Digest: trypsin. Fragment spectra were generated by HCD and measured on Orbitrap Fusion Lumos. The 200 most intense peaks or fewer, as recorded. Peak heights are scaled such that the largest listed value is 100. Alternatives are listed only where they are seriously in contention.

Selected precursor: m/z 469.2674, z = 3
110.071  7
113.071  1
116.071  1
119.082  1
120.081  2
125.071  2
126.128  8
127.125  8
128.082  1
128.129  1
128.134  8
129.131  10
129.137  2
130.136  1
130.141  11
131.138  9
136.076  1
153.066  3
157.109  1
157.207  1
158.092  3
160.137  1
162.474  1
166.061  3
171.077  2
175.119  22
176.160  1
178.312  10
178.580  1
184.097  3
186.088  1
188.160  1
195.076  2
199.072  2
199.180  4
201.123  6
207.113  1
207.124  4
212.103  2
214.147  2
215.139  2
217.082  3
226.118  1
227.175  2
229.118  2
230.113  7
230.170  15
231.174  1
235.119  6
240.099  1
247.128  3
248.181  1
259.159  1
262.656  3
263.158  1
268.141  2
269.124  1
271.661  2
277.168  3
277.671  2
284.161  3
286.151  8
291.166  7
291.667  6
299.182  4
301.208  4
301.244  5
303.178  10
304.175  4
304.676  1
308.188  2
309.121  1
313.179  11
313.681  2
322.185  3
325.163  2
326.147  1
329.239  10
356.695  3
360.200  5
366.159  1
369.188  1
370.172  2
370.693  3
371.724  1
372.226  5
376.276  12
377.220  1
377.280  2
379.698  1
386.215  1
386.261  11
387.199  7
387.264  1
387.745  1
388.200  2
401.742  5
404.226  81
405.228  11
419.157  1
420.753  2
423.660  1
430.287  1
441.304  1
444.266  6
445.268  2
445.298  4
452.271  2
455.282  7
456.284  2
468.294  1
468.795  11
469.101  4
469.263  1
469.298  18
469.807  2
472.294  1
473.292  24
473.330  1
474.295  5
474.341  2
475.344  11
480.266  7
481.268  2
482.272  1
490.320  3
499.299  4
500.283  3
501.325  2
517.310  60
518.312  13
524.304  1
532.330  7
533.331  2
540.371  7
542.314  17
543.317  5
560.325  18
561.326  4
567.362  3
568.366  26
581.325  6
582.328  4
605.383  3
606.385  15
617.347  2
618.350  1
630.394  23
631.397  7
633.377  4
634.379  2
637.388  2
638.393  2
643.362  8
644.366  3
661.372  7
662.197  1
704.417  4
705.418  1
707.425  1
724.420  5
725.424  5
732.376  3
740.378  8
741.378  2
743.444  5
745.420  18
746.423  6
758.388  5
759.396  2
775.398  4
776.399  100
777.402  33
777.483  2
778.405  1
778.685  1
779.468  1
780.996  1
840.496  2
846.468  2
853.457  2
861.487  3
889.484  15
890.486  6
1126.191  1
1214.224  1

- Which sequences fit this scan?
  (+229.16)-VGSSTDLITQR [high]

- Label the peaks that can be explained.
  126.128 → reporter ion
127.125 → reporter ion
128.129 → reporter ion
128.134 → reporter ion
129.131 → reporter ion
129.137 → reporter ion
130.136 → reporter ion
130.141 → reporter ion
131.138 → reporter ion
157.109 → y1-H2O
158.092 → y1-NH3
175.119 → y1
199.072 → int(TD-H2O)
199.180 → int(LI-CO)
201.123 → int(DL-CO)
212.103 → int(TQ-H2O)
215.139 → int(IT)
217.082 → int(TD)
227.175 → int(LI)
229.118 → int(DL)
230.113 → int(TQ)
230.170 → cleaved tag
231.174 → cleaved tag M+1
259.159 → y4 2+
286.151 → y2-NH3
301.244 → a1
303.178 → y2
329.239 → b1
386.215 → y3-H2O
386.261 → b2
387.199 → y3-NH3
387.264 → b2 M+1
388.200 → y3-NH3 M+1
404.226 → y3
405.228 → y3 M+1
445.298 → a3
455.282 → b3-H2O
456.284 → int(LITQ)
469.263 → parent 3+
473.292 → b3
474.295 → b3 M+1
499.299 → y4-H2O
500.283 → y4-NH3
517.310 → y4
518.312 → y4 M+1
532.330 → a4
533.331 → a4 M+1
542.314 → b4-H2O
543.317 → b4-H2O M+1
560.325 → b4
561.326 → b4 M+1
630.394 → y5
631.397 → y5 M+1
633.377 → a5
634.379 → a5 M+1
643.362 → b5-H2O
644.366 → b5-H2O M+1
661.372 → b5
745.420 → y6
746.423 → y6 M+1
758.388 → b6-H2O
759.396 → b6-H2O M+1
776.399 → b6
777.402 → b6 M+1
778.405 → b6 M+2
846.468 → y7
861.487 → a7
889.484 → b7
890.486 → b7 M+1
Probable second peptide in the scan: (+229.16)-APAVPHMVK(+229.16)/3 at m/z 469.96, with y1 376.276, b3 469.298, y2 475.344, b4 568.366, y3 606.385, y4 743.444, y5 840.496